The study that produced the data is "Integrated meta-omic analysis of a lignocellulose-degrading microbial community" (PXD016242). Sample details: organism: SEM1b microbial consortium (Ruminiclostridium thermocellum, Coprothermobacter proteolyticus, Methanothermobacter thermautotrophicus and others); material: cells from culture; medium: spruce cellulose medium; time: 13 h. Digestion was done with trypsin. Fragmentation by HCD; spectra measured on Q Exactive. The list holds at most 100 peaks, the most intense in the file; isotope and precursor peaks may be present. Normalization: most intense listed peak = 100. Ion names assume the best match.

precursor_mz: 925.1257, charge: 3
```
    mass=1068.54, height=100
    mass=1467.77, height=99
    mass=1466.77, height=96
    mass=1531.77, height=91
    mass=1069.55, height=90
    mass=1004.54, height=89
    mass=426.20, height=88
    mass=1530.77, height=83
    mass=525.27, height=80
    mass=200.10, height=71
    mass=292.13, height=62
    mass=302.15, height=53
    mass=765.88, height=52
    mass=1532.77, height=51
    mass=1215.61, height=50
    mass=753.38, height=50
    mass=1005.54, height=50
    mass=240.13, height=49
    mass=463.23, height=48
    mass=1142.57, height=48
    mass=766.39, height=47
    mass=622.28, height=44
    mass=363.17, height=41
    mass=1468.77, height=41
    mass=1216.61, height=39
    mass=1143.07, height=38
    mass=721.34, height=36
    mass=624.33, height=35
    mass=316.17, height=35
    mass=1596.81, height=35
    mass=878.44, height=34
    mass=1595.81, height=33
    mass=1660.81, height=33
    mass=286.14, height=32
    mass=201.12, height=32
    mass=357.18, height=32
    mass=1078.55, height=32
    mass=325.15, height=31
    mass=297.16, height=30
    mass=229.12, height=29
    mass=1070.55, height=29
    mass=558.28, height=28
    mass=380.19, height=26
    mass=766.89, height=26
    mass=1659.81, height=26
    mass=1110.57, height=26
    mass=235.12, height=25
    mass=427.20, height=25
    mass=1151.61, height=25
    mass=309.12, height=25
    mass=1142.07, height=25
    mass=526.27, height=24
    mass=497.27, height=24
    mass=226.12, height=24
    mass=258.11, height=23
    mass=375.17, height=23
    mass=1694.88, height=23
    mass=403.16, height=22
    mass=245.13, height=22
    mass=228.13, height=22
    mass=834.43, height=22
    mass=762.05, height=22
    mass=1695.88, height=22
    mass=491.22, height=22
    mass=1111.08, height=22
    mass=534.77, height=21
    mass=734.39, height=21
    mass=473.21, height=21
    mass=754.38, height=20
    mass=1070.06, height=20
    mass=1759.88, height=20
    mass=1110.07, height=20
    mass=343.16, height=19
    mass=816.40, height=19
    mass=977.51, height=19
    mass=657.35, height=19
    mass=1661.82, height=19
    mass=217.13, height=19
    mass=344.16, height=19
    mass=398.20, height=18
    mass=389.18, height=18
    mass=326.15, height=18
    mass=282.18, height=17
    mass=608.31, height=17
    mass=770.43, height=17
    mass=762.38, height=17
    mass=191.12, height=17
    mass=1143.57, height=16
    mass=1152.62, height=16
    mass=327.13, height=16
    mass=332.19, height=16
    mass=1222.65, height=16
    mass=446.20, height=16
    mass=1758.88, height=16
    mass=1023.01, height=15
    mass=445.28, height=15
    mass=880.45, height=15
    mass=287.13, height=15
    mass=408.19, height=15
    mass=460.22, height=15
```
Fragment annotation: y5+ (622.28), y6+ (721.34), y7+ (834.43), y9+ (1068.54), y9++ (534.77), y10+ (1215.61), y10++ (608.31), y13+ (1530.77), y13++ (765.88), y14+ (1659.81), y15+ (1758.88), y21++ (1142.07), b2+ (200.10), b3+ (287.13), b4+ (344.16), b5+ (491.22), y5-CH4SO+ (558.28), y6-CH4SO+ (657.35), y7-CH4SO+ (770.43), y9-CH4SO+ (1004.54), y10-CH4SO+ (1151.61), y11-CH4SO+ (1222.65), y13-CH4SO+ (1466.77), y14-CH4SO+ (1595.81), y15-CH4SO+ (1694.88), y21-CH4SO++ (1110.07), b4-H2O+ (326.15), b4-NH3+ (327.13), b5-H2O+ (473.21), a5+ (463.23), int PAA (240.13), int AGE (258.11), int GEV (286.14), int SGF (292.13), int PAAG (297.16), int GFP (302.15), int FPA (316.17), int AGEV (357.18), int SGFP (389.18), int PAAGE (426.20), int PAAGEV (525.27), int PAAGE M+1 (427.20), int PAAGEV M+1 (526.27), y13++ M+1 (766.39), y13++ M+2 (766.89), y9-CH4SO+ M+1 (1005.54), y9+ M+1 (1069.55), y9+ M+2 (1070.55), y21-CH4SO++ M+1 (1110.57), y21-CH4SO++ M+2 (1111.08), y21++ M+1 (1142.57), y21++ M+2 (1143.07), y21++ M+3 (1143.57), y10-CH4SO+ M+1 (1152.62), y10+ M+1 (1216.61), y13-CH4SO+ M+1 (1467.77), y13-CH4SO+ M+2 (1468.77), y13+ M+1 (1531.77), y13+ M+2 (1532.77), y14-CH4SO+ M+1 (1596.81), y14+ M+1 (1660.81), y14+ M+2 (1661.82), y15-CH4SO+ M+1 (1695.88), y15+ M+1 (1759.88)
Rank 1: AQSGFPAAGEVVEPFAFPHLVGGWM(+15.99)R - very high
Mods: oxidation on M25; Error: +2.5 ppm; Bonds covered: 12 of 25; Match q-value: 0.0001; Protein: Fructose-1,6-bisphosphate aldolase/phosphatase (fbp, A0A7J4MVX9); Position in protein: 240-265; Measured neutral mass: 2772.355 Da; Order not fixed by the main ion series: A1-Q2, P6-V11, P14-A16, P18-H19, G22-R26